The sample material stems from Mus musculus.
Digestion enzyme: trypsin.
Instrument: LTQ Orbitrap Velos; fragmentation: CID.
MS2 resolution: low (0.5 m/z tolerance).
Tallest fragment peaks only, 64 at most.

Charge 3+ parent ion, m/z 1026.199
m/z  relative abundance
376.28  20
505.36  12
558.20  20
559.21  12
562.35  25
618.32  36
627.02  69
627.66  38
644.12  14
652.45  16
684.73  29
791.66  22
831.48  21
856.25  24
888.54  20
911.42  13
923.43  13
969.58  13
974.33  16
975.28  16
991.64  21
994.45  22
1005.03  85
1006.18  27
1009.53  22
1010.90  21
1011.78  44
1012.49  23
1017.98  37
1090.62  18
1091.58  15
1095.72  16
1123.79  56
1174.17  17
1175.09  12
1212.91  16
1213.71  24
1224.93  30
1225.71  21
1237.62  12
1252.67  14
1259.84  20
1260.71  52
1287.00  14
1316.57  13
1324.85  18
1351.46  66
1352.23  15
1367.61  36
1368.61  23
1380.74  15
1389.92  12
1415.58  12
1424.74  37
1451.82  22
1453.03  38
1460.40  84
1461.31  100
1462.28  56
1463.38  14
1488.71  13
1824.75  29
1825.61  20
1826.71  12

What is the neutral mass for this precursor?
It is 3075.575 Da, since (m/z − 1.00728) × 3 gives that value.

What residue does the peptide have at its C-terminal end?
K, lysine.

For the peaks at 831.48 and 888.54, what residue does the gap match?
Taking the difference yields 57.06, in agreement with glycine (G), residue mass 57.02.

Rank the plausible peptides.
#1 (+229.16)-AQEATTGMAFEETIDENK(+229.16)FEK(+229.16) [secure]

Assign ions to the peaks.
{"376.28": "y1", "505.36": "y2 or y4^2", "558.20": "b3", "562.35": "y5^2", "627.02": "y6^2", "652.45": "y3", "791.66": "y9^2", "831.48": "b6", "856.25": "y10^2", "888.54": "b7", "911.42": "y11-18^2", "991.64": "y4-18", "994.45": "y12^2", "1009.53": "y4", "1090.62": "b9", "1091.58": "b9 13C", "1123.79": "y15^2 or y5", "1174.17": "y16^2", "1212.91": "b18^2", "1224.93": "y17^2", "1237.62": "b10", "1252.67": "y6", "1287.00": "b19^2", "1324.85": "y19^2", "1351.46": "b20^2", "1367.61": "y7", "1368.61": "y7 13C", "1824.75": "b15", "1825.61": "b15 13C"}

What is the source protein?
17S U2 SnRNP complex component HTATSF1 (Htatsf1, Q8BGC0), residues 414 to 434.

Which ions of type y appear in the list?
y1, y3, y4, y5, y6, y7, y9, y10, y12, y16, y17 and y19.

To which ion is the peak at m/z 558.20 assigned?
At m/z 558.20 the ion is b3, which denotes the first 3 residues (AQE), charge 1+.